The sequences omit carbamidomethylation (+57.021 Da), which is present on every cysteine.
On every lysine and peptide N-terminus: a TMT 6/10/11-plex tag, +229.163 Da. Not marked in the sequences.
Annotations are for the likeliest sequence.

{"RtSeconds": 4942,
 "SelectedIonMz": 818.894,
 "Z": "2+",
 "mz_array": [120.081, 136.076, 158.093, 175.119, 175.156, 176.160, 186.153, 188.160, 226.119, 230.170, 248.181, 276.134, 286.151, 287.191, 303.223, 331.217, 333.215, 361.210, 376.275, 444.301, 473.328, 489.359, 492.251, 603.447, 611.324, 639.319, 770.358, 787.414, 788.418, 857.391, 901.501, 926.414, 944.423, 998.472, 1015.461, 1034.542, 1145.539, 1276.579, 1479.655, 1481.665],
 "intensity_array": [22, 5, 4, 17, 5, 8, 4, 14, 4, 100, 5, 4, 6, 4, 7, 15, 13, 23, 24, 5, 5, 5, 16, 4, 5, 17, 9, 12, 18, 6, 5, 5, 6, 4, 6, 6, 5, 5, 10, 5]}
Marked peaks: y_1 +R = 175.119, y_9 = 998.472, y_10 +F = 1145.539, y_11 +M = 1276.579, b_1 +M = 361.210, b_2 +M = 492.251, b_3 +F = 639.319, b_4 +M = 770.358, b_5 +S = 857.391, b_6 +S = 944.423, b_7 +A = 1015.461, y_1-NH3 = 158.093, y_2-NH3 = 286.151, b_6-H2O = 926.414, a_1 = 333.215, a_3 = 611.324, immonium F = 120.081, intact tag = 230.170
Candidate: MMFMSSATAFQR (firm)
Mods: only the fixed ones; Molecular formula: C68[13C]4H114N17[15N]O19S3; Theoretical neutral mass: 1635.7774 Da; Cleavages seen: 8 of 11; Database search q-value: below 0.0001; Source protein: Microsomal glutathione S-transferase 1 (Mgst1, Q91VS7); Organism: Mus musculus; Precursor neutral mass: 1635.773 Da; Stretches of unproven order: T8-Q11

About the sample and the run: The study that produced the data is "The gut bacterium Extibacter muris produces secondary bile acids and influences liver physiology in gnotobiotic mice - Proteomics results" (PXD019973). Biological source: Mus musculus. The sample: material: liver. Digestion protease: trypsin. Spectra from Q Exactive HF.